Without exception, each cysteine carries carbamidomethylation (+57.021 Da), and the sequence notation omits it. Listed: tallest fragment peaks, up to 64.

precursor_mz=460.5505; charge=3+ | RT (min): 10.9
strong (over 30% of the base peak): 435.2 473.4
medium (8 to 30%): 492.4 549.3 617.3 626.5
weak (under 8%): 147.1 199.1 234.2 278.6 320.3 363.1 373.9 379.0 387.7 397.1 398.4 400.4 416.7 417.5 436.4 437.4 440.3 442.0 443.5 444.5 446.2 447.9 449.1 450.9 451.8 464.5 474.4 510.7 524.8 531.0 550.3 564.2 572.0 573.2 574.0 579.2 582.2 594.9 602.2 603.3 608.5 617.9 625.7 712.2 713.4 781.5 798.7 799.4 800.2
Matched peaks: {"y3+": 397.1, "y5+": 626.5, "y7++": 473.4, "b3+": 435.2, "b7++": 492.4, "b8++": 574.0, "b9++": 617.3, "b3+ isotope": 436.4}
Shortlist:
#1 YRDYRNDYSK (near certain)
Modifications: none
Monoisotopic mass: 1378.6266 Da
Backbone bonds with an ion: 5 of 9
Protein: Nucleotidyltransferase-like protein (C8U37_11127, A0A2T5IJF3)
Location: 170-179
Neutral mass: 1378.630 Da
Order not shown by the fragments: Y1-D3, Y4-R5, N6-D7

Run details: The sample was taken from Trichococcus patagoniensis. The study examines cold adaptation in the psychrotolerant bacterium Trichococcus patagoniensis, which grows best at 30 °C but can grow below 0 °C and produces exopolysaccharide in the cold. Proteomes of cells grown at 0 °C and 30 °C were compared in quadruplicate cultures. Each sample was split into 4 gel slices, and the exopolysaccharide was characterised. Experimental condition: strain: DSM 18806T; material: cells; treatment: growth at 0 °C; extract: French press lysate, in-gel tryptic digest; fraction: gel slice c. The digestion used trypsin. The instrument in this experiment was LTQ Orbitrap; ions were fragmented by CID. Low-resolution MS/MS; allow 0.5 m/z on fragment masses.